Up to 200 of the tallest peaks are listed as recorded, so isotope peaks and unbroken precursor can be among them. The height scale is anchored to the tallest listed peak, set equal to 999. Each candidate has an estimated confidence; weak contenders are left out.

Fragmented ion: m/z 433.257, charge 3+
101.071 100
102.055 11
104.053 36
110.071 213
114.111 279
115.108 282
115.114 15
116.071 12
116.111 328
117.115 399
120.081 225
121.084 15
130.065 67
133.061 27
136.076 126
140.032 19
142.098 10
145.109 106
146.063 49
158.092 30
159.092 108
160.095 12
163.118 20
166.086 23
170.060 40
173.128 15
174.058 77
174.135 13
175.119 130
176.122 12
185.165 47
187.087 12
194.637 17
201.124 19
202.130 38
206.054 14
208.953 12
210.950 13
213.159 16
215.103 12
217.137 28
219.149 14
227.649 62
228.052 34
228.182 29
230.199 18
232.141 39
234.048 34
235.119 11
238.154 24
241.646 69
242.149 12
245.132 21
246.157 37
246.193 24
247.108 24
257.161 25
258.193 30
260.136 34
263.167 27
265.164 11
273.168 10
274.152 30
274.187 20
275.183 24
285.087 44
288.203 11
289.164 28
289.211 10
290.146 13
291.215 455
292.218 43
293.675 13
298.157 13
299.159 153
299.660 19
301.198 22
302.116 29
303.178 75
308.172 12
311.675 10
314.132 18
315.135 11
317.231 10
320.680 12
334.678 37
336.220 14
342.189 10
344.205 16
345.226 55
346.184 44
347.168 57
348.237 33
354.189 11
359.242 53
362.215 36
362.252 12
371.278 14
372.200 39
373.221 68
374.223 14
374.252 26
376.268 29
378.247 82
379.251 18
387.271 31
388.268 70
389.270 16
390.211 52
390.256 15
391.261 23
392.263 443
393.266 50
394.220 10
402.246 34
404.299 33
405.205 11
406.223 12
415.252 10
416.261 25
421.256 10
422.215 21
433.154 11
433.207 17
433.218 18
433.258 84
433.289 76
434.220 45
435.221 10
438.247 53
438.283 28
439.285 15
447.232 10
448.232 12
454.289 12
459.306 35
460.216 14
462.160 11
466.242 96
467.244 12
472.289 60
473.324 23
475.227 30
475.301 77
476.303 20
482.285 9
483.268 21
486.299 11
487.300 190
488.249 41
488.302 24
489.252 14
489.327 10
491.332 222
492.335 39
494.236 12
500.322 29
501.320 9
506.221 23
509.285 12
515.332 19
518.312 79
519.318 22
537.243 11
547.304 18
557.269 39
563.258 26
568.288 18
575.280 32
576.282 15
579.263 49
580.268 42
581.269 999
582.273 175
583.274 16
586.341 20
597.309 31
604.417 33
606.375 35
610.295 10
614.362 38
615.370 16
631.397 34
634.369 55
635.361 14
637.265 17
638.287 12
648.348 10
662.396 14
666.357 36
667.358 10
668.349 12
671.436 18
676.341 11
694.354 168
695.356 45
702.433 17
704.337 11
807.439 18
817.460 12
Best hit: [iTRAQ4plex]-GTYDILVTK[iTRAQ4plex] - 0.99
Mods: an iTRAQ 4-plex tag on the N-terminus and an iTRAQ 4-plex tag on K9 | Calculated monoisotopic mass: 1296.7533 Da | Matched intensity: 49% | Species: Mus musculus | Precursor neutral mass: 1296.749 Da | Order taken from the database: none
Matched peaks: 114.111 (tag reporter), 115.108 (tag reporter), 115.114 (tag reporter), 116.111 (tag reporter), 117.115 (tag reporter), 136.076 (imm Y), 145.109 (intact tag), 173.128 (int VT-CO), 174.135 (a1), 185.165 (int LV-CO), 201.124 (int VT), 202.130 (b1), 213.159 (int LV), 274.187 (y1-NH3), 275.183 (a2), 291.215 (y1), 292.218 (y1 M+1), 303.178 (b2), 374.252 (y2-H2O), 392.263 (y2), 393.266 (y2 M+1), 433.258 (precursor(3+)), 438.247 (a3), 448.232 (b3-H2O), 466.242 (b3), 467.244 (b3 M+1), 473.324 (y3-H2O), 491.332 (y3), 492.335 (y3 M+1), 563.258 (b4-H2O), 581.269 (b4), 582.273 (b4 M+1), 583.274 (b4 M+2), 604.417 (y4), 666.357 (a5), 667.358 (a5 M+1), 676.341 (b5-H2O), 694.354 (b5), 695.356 (b5 M+1), 807.439 (b6)

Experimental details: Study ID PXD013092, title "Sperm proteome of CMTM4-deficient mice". The origin of the sample is Mus musculus. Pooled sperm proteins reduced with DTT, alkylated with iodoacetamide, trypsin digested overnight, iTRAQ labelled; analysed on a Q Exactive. Sample details: material: sperm; itraq mix: Cmtm4 knockout and wild type. Proteolysis was carried out with trypsin. The spectra were recorded on Q Exactive.